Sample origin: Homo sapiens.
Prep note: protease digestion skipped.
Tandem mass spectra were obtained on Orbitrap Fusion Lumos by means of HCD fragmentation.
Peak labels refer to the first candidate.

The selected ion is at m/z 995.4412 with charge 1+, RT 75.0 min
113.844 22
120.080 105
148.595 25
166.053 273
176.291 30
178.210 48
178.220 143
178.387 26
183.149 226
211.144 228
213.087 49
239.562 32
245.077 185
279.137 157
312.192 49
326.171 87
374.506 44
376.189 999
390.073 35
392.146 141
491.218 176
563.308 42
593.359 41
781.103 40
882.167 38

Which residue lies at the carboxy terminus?
M (methionine).

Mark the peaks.
y1 +M(+15.99) (166.05); y2 +I (279.14); y3 +P (376.19); y4 +D (491.22); b2 +DE (245.08); b3 +F (392.15); y3-CH4SO (312.19); int(PI-CO) (183.15); int(PI) (211.14); int(DP) (213.09); int(LDP) (326.17); imm(F) (120.08)

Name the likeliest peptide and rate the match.
#1 DEFLDPIM(+15.99) (confidence 99%)

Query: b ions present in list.
b2 and b3.

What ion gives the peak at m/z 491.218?
The annotation at m/z 491.218 is y4, which stands for the last 4 residues (DPIM), charge 1+.

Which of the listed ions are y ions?
y1, y2, y3 and y4.